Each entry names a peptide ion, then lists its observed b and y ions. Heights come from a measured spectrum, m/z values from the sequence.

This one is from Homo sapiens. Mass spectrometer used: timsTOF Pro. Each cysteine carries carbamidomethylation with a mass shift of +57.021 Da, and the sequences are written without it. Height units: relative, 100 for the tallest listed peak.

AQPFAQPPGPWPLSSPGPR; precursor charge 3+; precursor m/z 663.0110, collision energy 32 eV
#1 {272.17, 28} (y2)
#2 {297.16, 15} (b3)
#3 {405.73, 28} (y8(2+))
#4 {426.25, 26} (y4)
#5 {444.22, 39} (b4)
#6 {513.28, 12} (y5)
#7 {515.26, 18} (b5)
#8 {575.80, 12} (y11(2+))
#9 {600.31, 57} (y6)
#10 {624.33, 24} (y12(2+))
#11 {643.32, 26} (b6)
#12 {672.86, 100} (y13(2+))
#13 {713.39, 22} (y7)
#14 {736.89, 29} (y14(2+))
#15 {740.37, 8} (b7)
#16 {810.45, 27} (y8)
#17 {837.43, 11} (b8)
#18 {894.47, 23} (y17(2+))
#19 {996.53, 17} (y9)
#20 {1093.58, 2} (y10)
#21 {1150.60, 11} (y11)
#22 {1177.58, 13} (b11)
#23 {1247.65, 23} (y12)
#24 {1344.71, 15} (y13)

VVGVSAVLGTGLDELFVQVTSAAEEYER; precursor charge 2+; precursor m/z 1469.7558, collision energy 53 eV
#1 {304.16, 79} (y2)
#2 {467.22, 46} (y3)
#3 {513.30, 54} (b6)
#4 {596.27, 77} (y4)
#5 {612.37, 67} (b7)
#6 {725.31, 74} (y5)
#7 {725.46, 51} (b8)
#8 {782.48, 33} (b9)
#9 {796.35, 67} (y6)
#10 {954.42, 100} (y8)
#11 {1055.46, 90} (y9)
#12 {1282.59, 64} (y11)

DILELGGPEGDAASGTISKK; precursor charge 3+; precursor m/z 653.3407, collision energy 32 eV
#1 {229.12, 26} (b2)
#2 {275.21, 31} (y2)
#3 {342.20, 15} (b3)
#4 {362.24, 22} (y3)
#5 {471.24, 22} (b4)
#6 {475.32, 4} (y4)
#7 {489.27, 21} (y10(2+))
#8 {582.30, 19} (y12(2+))
#9 {584.33, 17} (b5)
#10 {630.83, 26} (y13(2+))
#11 {633.39, 19} (y6)
#12 {641.35, 13} (b6)
#13 {659.34, 61} (y14(2+))
#14 {687.85, 100} (y15(2+))
#15 {720.43, 28} (y7)
#16 {744.39, 80} (y16(2+))
#17 {791.46, 29} (y8)
#18 {808.91, 48} (y17(2+))
#19 {862.50, 33} (y9)
#20 {865.45, 28} (y18(2+))
#21 {906.45, 15} (b19(2+))
#22 {977.53, 19} (y10)
#23 {1034.55, 14} (y11)
#24 {1163.59, 6} (y12)
#25 {1260.64, 7} (y13)
#26 {1317.66, 6} (y14)
#27 {1374.69, 11} (y15)

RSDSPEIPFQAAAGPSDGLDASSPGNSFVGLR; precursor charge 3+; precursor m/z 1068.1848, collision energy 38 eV
#1 {345.22, 71} (y3)
#2 {444.29, 100} (y4)
#3 {591.36, 46} (y5)
#4 {596.31, 34} (y12(2+))
#5 {614.80, 78} (b11(2+))
#6 {678.39, 29} (y6)
#7 {785.38, 95} (b7)
#8 {863.91, 47} (b17(2+))
#9 {892.42, 55} (b18(2+))
#10 {916.94, 18} (y19(2+))
#11 {1129.02, 36} (b23(2+))

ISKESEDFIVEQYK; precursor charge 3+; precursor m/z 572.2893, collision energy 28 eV
#1 {310.18, 12} (y2)
#2 {395.18, 22} (b7(2+))
#3 {438.23, 42} (y3)
#4 {458.26, 17} (b4)
#5 {545.29, 32} (b5)
#6 {567.28, 18} (y4)
#7 {639.32, 15} (b11(2+))
#8 {666.35, 100} (y5)
#9 {674.34, 11} (b6)
#10 {757.87, 16} (y12(2+))
#11 {779.43, 13} (y6)
#12 {789.36, 18} (b7)
#13 {801.39, 32} (y13(2+))
#14 {926.50, 12} (y7)
#15 {936.43, 57} (b8)
#16 {1049.52, 16} (b9)
#17 {1170.57, 19} (y9)
#18 {1386.64, 18} (y11)